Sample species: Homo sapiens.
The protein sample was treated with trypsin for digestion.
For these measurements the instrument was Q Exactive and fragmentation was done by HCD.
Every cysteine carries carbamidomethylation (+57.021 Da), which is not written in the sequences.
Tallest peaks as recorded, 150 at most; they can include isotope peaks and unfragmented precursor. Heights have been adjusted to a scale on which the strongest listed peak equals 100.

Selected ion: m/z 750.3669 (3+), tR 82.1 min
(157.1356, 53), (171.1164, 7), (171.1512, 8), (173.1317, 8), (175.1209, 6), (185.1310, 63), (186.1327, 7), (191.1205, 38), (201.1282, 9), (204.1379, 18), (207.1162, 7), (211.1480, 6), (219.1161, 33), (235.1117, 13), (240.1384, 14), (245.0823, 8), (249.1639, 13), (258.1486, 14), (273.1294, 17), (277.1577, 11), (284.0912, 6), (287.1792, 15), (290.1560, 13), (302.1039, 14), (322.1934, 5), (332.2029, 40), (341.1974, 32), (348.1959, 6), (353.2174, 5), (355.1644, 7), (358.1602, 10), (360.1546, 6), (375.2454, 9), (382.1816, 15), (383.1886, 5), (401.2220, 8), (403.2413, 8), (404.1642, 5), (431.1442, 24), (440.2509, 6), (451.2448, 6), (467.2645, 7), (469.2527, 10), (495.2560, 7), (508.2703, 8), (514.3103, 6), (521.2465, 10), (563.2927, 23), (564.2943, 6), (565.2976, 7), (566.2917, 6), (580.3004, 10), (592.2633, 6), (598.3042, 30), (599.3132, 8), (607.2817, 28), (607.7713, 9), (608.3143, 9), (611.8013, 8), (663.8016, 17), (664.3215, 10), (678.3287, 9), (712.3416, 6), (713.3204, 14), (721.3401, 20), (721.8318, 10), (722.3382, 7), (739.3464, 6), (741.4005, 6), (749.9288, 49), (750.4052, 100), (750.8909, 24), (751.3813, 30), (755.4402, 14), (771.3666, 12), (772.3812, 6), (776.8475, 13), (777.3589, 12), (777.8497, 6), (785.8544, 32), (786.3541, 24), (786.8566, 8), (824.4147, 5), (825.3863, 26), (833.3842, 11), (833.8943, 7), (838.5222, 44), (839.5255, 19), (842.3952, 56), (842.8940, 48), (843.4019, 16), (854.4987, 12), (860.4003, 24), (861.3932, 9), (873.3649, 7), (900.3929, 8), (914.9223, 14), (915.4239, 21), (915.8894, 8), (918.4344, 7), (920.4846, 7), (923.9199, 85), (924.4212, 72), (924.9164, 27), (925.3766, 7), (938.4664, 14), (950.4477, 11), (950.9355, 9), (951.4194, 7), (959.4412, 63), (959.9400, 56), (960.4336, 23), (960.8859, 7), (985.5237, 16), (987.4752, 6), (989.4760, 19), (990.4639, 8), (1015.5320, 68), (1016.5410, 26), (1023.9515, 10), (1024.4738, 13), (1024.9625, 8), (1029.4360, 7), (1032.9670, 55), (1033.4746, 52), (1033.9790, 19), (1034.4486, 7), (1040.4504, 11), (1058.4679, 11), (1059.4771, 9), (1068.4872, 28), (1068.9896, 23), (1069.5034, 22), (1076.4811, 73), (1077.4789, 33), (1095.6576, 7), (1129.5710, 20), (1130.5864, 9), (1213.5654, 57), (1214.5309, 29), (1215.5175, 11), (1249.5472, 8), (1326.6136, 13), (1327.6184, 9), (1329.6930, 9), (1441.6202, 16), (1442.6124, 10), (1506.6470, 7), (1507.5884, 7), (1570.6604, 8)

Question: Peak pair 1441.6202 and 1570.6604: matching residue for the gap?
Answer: The distance between the peaks is 129.0402, which fits the residue mass of glutamate (E), 129.0426.

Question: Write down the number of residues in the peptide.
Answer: 19 residues long.

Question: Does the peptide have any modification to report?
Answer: No modifications to list.

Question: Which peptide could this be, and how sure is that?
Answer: LAFAYLEDLHSEFDEQHGK
Assignment confidence: very strong, 99%
Alternative assignments: n/a

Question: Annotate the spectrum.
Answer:
| m/z | ion |
|---|---|
| 157.1356 | a2 |
| 185.1310 | b2 |
| 186.1327 | b2 13C |
| 191.1205 | int(AF-CO) |
| 204.1379 | y2 |
| 207.1162 | int(AY-CO) |
| 219.1161 | int(AF) |
| 235.1117 | int(AY) |
| 249.1639 | int(YL-CO) |
| 277.1577 | int(YL) |
| 332.2029 | b3 |
| 341.1974 | y3 |
| 348.1959 | int(AYL) |
| 375.2454 | a4 |
| 382.1816 | int(FAY) |
| 383.1886 | int(FAY) 13C |
| 403.2413 | b4 |
| 451.2448 | y4-H2O |
| 469.2527 | y4 |
| 566.2917 | b5 |
| 580.3004 | y5-H2O |
| 598.3042 | y5 |
| 599.3132 | y5 13C |
| 607.2817 | y10 2+ |
| 663.8016 | y11 2+ |
| 713.3204 | y6 |
| 721.3401 | y12 2+ |
| 776.8475 | y13-H2O 2+ |
| 785.8544 | y13 2+ |
| 786.3541 | y13 2+ 13C |
| 786.8566 | y13 2+ 13C2 |
| 833.3842 | y14-H2O 2+ |
| 842.3952 | y14 2+ |
| 842.8940 | y14 2+ 13C |
| 843.4019 | y14 2+ 13C2 |
| 860.4003 | y7 |
| 914.9223 | y15-H2O 2+ |
| 915.4239 | y15-NH3 2+ |
| 923.9199 | y15 2+ |
| 924.4212 | y15 2+ 13C |
| 924.9164 | y15 2+ 13C2 |
| 950.4477 | y16-H2O 2+ |
| 950.9355 | y16-NH3 2+ |
| 959.4412 | y16 2+ |
| 959.9400 | y16 2+ 13C |
| 960.4336 | y16 2+ 13C2 |
| 1023.9515 | y17-H2O 2+ |
| 1024.4738 | y17-NH3 2+ |
| 1032.9670 | y17 2+ |
| 1033.4746 | y17 2+ 13C |
| 1033.9790 | y17 2+ 13C2 |
| 1058.4679 | y9-H2O |
| 1059.4771 | y9-H2O 13C |
| 1068.4872 | y18 2+ |
| 1068.9896 | y18 2+ 13C |
| 1076.4811 | y9 |
| 1077.4789 | y9 13C |
| 1326.6136 | y11 |
| 1327.6184 | y11 13C |
| 1441.6202 | y12 |
| 1442.6124 | y12 13C |
| 1570.6604 | y13 |

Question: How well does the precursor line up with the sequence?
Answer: Theory gives m/z 750.3552; the error is then +15.6 ppm.

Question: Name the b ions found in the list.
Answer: b2, b3, b4 and b5.